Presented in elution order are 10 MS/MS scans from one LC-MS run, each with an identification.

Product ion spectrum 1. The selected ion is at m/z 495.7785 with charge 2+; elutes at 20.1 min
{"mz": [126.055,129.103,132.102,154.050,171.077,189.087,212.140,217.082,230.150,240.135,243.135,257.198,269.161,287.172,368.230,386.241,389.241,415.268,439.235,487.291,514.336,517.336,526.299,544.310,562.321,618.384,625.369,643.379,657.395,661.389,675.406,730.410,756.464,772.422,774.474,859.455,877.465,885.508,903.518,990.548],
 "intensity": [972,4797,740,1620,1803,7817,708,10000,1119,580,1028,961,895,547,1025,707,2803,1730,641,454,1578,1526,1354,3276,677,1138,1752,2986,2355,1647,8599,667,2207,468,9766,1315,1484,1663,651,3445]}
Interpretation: SEVGTKKEL
Probability: 99%
Competing matches: n/a
Formula: C42H75N11O16
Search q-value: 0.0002
Peak labels: b2+ (217.082), y7+ (774.474), y6+ (675.406), a2+ (189.087), p+ (990.548), y3+ (389.241), y6-H2O+ (657.395), y7-H2O+ (756.464), internal-GTKK (415.268), y8-H2O+ (885.508), y4+ (517.336), b8+ (859.455), y5+ (618.384), internal-TK (230.150), y2-H2O+ (243.135), internal-KKE-H2O (368.230), internal-KK (257.198), internal-GTK-H2O (269.161), y1+ (132.102), internal-TK-H2O (212.140), internal-KKE (386.241), b7+ (730.410), y8+ (903.518), internal-GTK (287.172), internal-TKKE (487.291)

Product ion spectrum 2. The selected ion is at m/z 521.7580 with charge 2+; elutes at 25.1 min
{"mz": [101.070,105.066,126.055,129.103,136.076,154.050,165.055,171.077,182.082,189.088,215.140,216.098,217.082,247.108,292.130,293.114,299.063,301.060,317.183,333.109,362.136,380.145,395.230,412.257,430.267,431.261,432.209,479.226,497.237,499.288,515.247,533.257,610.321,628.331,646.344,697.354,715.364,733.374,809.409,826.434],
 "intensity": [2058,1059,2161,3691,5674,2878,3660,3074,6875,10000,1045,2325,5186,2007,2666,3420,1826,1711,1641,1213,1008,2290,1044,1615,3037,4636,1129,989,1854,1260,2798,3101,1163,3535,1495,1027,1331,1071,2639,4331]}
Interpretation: SESKTISQY
Probability: 99%
Competing matches: n/a
Formula: C44H71N11O18
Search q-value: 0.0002
Peak labels: a2+ (189.088), y1+ (182.082), Y immonium (136.076), b2+ (217.082), y7+ (826.434), b6-H2O+ (628.331), y2-NH3+ (293.114), b5+ (533.257), internal-SKTI (430.267), b5-H2O+ (515.247), y2-H2O+ (292.130), y7-NH3+ (809.409), internal-SQ (216.098), y3-NH3+ (380.145), Q immonium (101.070), internal-SKT (317.183), b6+ (646.344), b7-H2O+ (715.364), b4+ (432.209), b7+ (733.374), internal-TI (215.140)

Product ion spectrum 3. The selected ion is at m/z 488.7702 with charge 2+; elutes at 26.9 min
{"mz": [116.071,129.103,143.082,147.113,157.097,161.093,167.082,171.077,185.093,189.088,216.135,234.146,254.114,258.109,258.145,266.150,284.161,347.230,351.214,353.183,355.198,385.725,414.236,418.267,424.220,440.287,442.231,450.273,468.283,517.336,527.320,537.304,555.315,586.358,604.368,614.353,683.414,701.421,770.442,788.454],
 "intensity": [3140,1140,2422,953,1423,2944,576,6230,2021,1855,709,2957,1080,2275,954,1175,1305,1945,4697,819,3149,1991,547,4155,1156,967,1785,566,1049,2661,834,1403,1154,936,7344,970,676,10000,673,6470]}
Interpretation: STSPSVALSK
Probability: 99%
Competing matches: n/a
Formula: C41H73N11O16
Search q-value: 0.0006
Peak labels: y7+ (701.421), y6+ (604.368), y8+ (788.454), b2-H2O+ (171.077), y7++ (351.214), y4+ (418.267), internal-PSVA (355.198), y2+ (234.146), a2+ (161.093), y5+ (517.336), b3-H2O+ (258.109), internal-SP (185.093), y8-H2O++ (385.725), y3+ (347.230), b2+ (189.088), internal-SP-CO (157.097), internal-PSV (284.161), internal-PSV-H2O (266.150), internal-PSVALS (555.315), y1-H2O+ (129.103), internal-PSVAL (468.283), internal-SVA (258.145), y1+ (147.113), y6-H2O+ (586.358), y2-H2O+ (216.135), y7-H2O+ (683.414), y8-H2O+ (770.442), internal-SP-H2O (167.082)

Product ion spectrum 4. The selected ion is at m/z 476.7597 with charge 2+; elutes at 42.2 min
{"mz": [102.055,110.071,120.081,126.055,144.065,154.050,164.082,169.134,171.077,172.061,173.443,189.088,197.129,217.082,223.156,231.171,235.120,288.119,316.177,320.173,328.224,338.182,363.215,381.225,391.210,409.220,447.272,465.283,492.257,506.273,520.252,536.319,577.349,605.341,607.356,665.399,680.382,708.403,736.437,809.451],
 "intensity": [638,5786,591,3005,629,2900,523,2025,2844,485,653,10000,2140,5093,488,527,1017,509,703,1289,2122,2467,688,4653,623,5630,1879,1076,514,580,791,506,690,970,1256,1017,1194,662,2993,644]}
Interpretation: SEASLHPVL
Probability: 99%
Competing matches: n/a
Formula: C42H69N11O14
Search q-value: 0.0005
Peak labels: a2+ (189.088), H immonium (110.071), internal-ASLH (409.220), b2+ (217.082), y7+ (736.437), internal-SLH (338.182), internal-PV (197.129), y3+ (328.224), internal-PV-CO (169.134), y4-H2O+ (447.272), internal-SLH-H2O (320.173), y4+ (465.283), internal-HP (235.120), y6+ (665.399), E immonium (102.055), y2+ (231.171), b3+ (288.119)

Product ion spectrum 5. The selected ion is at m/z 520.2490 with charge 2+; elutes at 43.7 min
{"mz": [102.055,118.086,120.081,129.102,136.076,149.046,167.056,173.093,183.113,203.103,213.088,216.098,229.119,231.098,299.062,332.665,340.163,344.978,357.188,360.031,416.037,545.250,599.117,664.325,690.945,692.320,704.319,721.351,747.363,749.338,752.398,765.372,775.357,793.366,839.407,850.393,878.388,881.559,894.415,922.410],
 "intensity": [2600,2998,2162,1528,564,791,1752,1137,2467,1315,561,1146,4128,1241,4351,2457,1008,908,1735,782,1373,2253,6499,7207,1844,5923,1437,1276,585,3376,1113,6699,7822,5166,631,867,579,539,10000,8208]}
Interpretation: AERMGFTEV
Probability: 99%
Competing matches: n/a
Formula: C44H70N12O15S
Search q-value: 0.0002
Peak labels: a8+ (894.415), b8+ (922.410), b7-H2O+ (775.357), a6+ (664.325), a7+ (765.372), b6+ (692.320), b7+ (793.366), y2-H2O+ (229.119), y1+ (118.086), E immonium (102.055), b5+ (545.250), F immonium (120.081), b3+ (357.188), a2+ (173.093), b3-NH3+ (340.163), y7+ (839.407)

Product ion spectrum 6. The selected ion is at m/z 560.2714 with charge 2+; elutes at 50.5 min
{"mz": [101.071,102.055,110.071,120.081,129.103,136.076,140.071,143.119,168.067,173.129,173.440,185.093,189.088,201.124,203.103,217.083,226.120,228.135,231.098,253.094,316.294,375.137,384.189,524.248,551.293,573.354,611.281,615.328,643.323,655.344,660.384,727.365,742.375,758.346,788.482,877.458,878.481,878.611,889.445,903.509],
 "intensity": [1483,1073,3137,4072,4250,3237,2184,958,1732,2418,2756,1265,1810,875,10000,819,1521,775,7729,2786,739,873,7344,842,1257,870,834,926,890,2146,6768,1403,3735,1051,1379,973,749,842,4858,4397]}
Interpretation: TEFSGTIHDI
Probability: 90%
Competing matches: n/a
Formula: C49H74N12O18
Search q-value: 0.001
Peak labels: a2+ (203.103), b2+ (231.098), y3+ (384.189), y8+ (889.445), F immonium (120.081), y7+ (742.375), H immonium (110.071), internal-HD (253.094), y6+ (655.344), E immonium (102.055)

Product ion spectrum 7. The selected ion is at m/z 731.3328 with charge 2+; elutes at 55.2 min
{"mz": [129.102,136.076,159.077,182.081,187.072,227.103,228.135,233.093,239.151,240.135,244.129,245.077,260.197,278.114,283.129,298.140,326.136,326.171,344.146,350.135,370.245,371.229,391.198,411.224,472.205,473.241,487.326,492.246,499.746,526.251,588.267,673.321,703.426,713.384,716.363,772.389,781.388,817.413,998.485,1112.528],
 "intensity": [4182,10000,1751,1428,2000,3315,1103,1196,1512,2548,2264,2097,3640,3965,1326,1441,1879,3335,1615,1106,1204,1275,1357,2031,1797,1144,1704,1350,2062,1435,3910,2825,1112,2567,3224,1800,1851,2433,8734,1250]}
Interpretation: GEYNPEVFDKTY
Probability: 99%
Competing matches: n/a
Formula: C67H92N14O23
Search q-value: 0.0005
Peak labels: Y immonium (136.076), y8+ (998.485), internal-PEVFD (588.267), internal-PEV (326.171), internal-PEVFDK (716.363), y5+ (673.321), y8++ (499.746), y3+ (411.224), b2+ (187.072), y6+ (772.389), a2+ (159.077), y4+ (526.251), y1+ (182.081), internal-FDK (391.198), internal-FDKT (492.246), y2+ (283.129), y9+ (1112.528), internal-PEVF (473.241), b3+ (350.135)

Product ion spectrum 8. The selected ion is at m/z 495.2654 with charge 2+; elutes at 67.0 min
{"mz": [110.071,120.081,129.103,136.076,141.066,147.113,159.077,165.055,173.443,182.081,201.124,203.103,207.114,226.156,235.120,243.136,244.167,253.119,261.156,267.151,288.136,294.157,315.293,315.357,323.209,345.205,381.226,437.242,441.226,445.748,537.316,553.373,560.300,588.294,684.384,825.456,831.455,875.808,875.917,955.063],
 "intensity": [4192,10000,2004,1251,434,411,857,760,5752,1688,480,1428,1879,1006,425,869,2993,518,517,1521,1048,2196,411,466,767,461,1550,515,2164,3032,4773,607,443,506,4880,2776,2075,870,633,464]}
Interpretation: ASFFGVHPK
Probability: 99%
Competing matches: n/a
Formula: C48H68N12O11
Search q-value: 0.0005
Peak labels: F immonium (120.081), y6+ (684.384), y5+ (537.316), H immonium (110.071), y2+ (244.167), internal-GVH (294.157), internal-FGVH (441.226), y7+ (831.455), y1-H2O+ (129.103), y3+ (381.226), b3-H2O+ (288.136), y2-H2O+ (226.156), b2+ (159.077), b2-H2O+ (141.066), internal-HP (235.120), y1+ (147.113)

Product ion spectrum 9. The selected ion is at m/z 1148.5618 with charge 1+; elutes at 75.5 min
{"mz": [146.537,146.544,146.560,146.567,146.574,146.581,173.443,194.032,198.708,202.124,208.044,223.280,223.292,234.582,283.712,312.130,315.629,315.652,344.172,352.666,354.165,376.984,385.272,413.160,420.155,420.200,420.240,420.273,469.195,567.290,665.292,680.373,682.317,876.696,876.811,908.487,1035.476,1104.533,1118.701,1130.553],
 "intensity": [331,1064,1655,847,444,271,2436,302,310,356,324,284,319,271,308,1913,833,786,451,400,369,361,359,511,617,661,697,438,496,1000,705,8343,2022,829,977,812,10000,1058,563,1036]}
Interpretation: [Gln->pyro-Glu]-QEIDGRFTSI
Probability: 90%
Competing matches: n/a
Formula: C50H77N13O18
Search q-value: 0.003
Peak labels: y6+ (680.373), b6+ (682.317), p-H2O+ (1130.553), y8+ (908.487), b6-NH3+ (665.292), b4+ (469.195), b3+ (354.165)

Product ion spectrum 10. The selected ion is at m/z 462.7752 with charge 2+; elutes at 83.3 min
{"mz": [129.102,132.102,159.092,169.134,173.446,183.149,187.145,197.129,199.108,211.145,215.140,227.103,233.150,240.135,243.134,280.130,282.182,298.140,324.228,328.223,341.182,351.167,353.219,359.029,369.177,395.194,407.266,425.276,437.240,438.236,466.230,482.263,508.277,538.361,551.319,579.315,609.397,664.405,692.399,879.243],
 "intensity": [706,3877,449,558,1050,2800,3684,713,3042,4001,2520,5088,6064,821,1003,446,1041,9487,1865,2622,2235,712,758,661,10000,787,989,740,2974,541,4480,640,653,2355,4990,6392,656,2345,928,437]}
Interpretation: PEAAPLLTI
Probability: 99%
Competing matches: n/a
Formula: C43H73N9O13
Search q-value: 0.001
Peak labels: b4+ (369.177), b3+ (298.140), b6+ (579.315), y2+ (233.150), b2+ (227.103), a6+ (551.319), b5+ (466.230), internal-PL (211.145), y1+ (132.102), a2+ (199.108), internal-PL-CO (183.149), y3-H2O+ (328.223), y2-H2O+ (215.140), y5-H2O+ (538.361), a7+ (664.405), a4+ (341.182), internal-PLL (324.228), internal-APL (282.182), b7+ (692.399), internal-AAP (240.135), internal-AAPL (353.219), internal-PLLT (425.276), b4-H2O+ (351.167), y6-H2O+ (609.397), a5+ (438.236), b3-H2O+ (280.130)

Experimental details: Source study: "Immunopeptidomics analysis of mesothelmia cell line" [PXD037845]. Organism(s): Homo sapiens. Proteolytic digestion was not part of the sample preparation. For these measurements the instrument was Orbitrap Fusion.